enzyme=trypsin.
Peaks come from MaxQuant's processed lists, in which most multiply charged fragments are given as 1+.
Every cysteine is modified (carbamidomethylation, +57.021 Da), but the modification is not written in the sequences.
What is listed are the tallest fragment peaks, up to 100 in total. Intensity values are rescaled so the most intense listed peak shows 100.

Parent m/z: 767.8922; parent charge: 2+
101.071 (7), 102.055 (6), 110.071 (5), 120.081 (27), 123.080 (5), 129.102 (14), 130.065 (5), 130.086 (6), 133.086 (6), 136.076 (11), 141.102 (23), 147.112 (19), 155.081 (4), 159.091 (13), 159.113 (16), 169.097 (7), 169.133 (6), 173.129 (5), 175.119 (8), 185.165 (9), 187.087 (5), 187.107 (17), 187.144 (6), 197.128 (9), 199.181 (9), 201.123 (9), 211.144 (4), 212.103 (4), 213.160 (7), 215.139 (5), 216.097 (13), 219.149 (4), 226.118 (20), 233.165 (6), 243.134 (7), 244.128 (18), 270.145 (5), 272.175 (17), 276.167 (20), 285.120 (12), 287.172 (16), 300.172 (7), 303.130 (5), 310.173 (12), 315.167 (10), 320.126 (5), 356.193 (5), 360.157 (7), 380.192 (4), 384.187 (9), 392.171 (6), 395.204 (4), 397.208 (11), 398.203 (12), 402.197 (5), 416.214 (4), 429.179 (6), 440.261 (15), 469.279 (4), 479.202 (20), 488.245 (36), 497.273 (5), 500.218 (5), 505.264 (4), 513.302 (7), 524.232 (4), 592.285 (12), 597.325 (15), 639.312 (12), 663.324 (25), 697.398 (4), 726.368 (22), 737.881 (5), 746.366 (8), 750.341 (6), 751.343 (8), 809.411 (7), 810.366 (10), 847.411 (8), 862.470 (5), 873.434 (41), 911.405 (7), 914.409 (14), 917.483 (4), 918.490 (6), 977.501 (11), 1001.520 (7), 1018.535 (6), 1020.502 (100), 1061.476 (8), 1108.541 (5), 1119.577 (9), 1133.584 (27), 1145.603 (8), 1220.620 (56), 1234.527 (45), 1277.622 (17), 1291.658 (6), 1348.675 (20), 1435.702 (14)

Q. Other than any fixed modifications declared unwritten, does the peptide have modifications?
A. None.

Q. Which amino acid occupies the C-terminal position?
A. Lysine (K).

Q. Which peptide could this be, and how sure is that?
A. VSGASIFFESLSYK - 99%

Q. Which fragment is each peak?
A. 102.055: E immonium, 120.081: F immonium, 129.102: y1-H2O+, 130.086: y1-NH3+, 136.076: Y immonium, 147.112: y1+, 159.113: a2+, 169.097: b2-H2O+, 173.129: SI-CO internal, 187.107: b2+, 201.123: SI internal, 216.097: SGA internal, 226.118: b3-H2O+, 244.128: b3+, 287.172: a4+, 303.130: SGAS internal, 310.173: y2+, 315.167: b4+, 384.187: b5-H2O+, 397.208: y3+, 402.197: b5+, 497.273: b6-H2O+, 597.325: y5+, 726.368: y6+, 809.411: b8+, 873.434: y7+, 1020.502: y8+, 1133.584: y9+, 1220.620: y10+, 1291.658: y11+, 1348.675: y12+, 1435.702: y13+

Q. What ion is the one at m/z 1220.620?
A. mz=1220.620; ion=y10+; description=the last 10 residues (SIFFESLSYK), charge 1+

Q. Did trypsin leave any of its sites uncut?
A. Count: 0.

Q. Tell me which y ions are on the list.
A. y1, y2, y3, y5, y6, y7, y8, y9, y10, y11, y12 and y13.

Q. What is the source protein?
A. Serine hydroxymethyltransferase (LOC104242372, A0A1U7XUN3, Nicotiana sylvestris), residues 215 to 228; it is shared, with other genes numbering 4.